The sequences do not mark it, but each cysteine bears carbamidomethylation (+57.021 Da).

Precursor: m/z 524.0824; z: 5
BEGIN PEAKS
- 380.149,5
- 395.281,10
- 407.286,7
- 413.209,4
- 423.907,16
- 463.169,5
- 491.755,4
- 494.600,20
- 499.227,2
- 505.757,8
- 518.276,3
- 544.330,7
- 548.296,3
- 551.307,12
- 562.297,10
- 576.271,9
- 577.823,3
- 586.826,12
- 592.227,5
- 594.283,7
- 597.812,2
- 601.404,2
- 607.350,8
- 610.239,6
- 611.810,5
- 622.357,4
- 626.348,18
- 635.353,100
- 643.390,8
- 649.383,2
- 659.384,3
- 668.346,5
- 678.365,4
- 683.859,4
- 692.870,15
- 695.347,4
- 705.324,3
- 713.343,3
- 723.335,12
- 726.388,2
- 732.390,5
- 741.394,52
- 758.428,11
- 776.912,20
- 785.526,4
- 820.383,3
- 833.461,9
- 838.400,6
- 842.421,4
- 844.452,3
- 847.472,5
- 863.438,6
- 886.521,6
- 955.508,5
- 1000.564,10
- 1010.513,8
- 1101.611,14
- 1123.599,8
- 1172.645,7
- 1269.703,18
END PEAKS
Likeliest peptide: YSEITFPILAPDPATNKDVHFLK (99%)
Chemical formula: C123H186N28O35; Monoisotopic mass: 2615.3635 Da; Mass error: +4.6 ppm; Explained intensity: 74%; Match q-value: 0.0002; Measured neutral mass: 2615.376 Da
Annotation: y11++ (635.35), y13++ (741.39), y13+++ (494.60), y14++ (776.91), y11 (1269.70), y11-H2O++ (626.35), y11+++ (423.91), y12++ (692.87), y9 (1101.61), b6-H2O (723.34), y9++ (551.31), y10++ (586.83), y6 (758.43), y8 (1000.56), y15++ (833.46), b5-H2O (576.27), int. PILAPD (607.35), y5 (643.39), y4 (544.33), y10 (1172.65), b5 (594.28), b7 (838.40), y7 (886.52), y13-H2O++ (732.39), b3 (380.15), y12-H2O++ (683.86), y10-H2O++ (577.82), y14+++ (518.28), b7-H2O (820.38)

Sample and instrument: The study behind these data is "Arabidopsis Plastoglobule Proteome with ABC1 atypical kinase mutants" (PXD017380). Organism of origin: Arabidopsis thaliana. The proteins had been digested by trypsin. The instrument used was Q Exactive.